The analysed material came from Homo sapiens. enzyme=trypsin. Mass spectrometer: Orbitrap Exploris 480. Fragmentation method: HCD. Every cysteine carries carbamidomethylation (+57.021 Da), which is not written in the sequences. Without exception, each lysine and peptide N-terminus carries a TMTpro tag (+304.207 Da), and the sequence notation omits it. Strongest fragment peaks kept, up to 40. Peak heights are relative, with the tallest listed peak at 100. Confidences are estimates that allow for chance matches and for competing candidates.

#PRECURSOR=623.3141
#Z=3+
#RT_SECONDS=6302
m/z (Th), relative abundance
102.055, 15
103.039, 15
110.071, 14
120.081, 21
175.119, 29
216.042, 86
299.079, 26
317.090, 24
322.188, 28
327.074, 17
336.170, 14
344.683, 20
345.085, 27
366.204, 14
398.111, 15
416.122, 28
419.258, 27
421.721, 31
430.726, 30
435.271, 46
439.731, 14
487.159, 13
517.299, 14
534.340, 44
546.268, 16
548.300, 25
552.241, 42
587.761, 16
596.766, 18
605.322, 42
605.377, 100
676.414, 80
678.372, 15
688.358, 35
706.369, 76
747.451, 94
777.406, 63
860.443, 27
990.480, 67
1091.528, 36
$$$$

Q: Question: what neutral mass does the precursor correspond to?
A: M = (m/z − 1.00728) × 3 = 1866.920 Da.

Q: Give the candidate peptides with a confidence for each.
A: NEGTATY[+79.9663]AAAVLFR
Chance of being right: 0.99
Competing matches: n/a

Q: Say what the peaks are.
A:
  102.055 imm. E
  120.081 imm. F
  175.119 y1
  216.042 imm. Y(ph)
  317.090 internal TY[+79.9663]-CO
  322.188 y2
  327.074 internal TY[+79.9663]-H2O
  345.085 internal TY[+79.9663]
  398.111 internal ATY[+79.9663]-H2O
  416.122 internal ATY[+79.9663]
  419.258 b1
  435.271 y3
  487.159 internal ATY[+79.9663]A
  534.340 y4
  546.268 y9++
  548.300 b2
  605.322 b3
  605.377 y5
  676.414 y6
  678.372 a4
  688.358 b4-H2O
  706.369 b4
  747.451 y7
  777.406 b5
  860.443 b6-H2O
  990.480 y8
  1091.528 y9

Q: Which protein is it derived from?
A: Junction plakoglobin (JUP, P14923), residues 638 to 651.

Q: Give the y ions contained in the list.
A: y1, y2, y3, y4, y5, y6, y7, y8 and y9.

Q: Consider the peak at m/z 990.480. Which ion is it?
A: It is y8 at m/z 990.480: the last 8 residues (YAAAVLFR), charge 1+.

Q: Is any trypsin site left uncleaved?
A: Zero missed sites.